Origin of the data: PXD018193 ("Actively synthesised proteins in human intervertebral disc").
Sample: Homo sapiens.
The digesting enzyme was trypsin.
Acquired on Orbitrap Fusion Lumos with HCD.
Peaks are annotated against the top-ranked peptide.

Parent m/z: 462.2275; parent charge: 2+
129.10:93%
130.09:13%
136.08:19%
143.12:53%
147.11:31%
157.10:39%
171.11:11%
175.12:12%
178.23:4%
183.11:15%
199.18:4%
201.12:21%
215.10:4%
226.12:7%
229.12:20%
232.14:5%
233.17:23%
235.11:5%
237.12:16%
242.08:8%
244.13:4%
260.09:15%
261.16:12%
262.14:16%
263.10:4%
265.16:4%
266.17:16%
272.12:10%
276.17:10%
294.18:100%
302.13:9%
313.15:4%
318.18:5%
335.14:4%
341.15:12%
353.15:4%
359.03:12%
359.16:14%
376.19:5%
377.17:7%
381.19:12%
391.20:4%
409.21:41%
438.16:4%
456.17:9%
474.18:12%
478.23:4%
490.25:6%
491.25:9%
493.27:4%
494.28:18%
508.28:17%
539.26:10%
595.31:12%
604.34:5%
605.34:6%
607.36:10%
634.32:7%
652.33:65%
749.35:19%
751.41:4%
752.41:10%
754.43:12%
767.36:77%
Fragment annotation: 147.11 y1; 294.18 y2; 409.21 y3; 508.28 y4; 595.31 y5; 652.33 y6; 767.36 y7; 157.10 b1; 272.12 b2; 130.09 y1-NH3; 276.17 y2-H2O; 391.20 y3-H2O; 491.25 y4-NH3; 634.32 y6-H2O; 749.35 y7-H2O; 129.10 a1; 244.13 a2; 215.10 internal-VD; 235.11 internal-DF-CO; 242.08 internal-DGS-H2O; 260.09 internal-DGS; 263.10 internal-DF; 302.13 internal-SVD; 359.16 internal-DGSV
Interpretation: (+43.01)-LDGSVDFK 0.90
Chemical formula: C40H62N10O15; Calculated mass: 922.4396 Da; Precursor error: +0.9 ppm; Protein: Fibrinogen gamma chain (FGG, P02679); Taxon: Homo sapiens; Order not fixed by the main ion series: none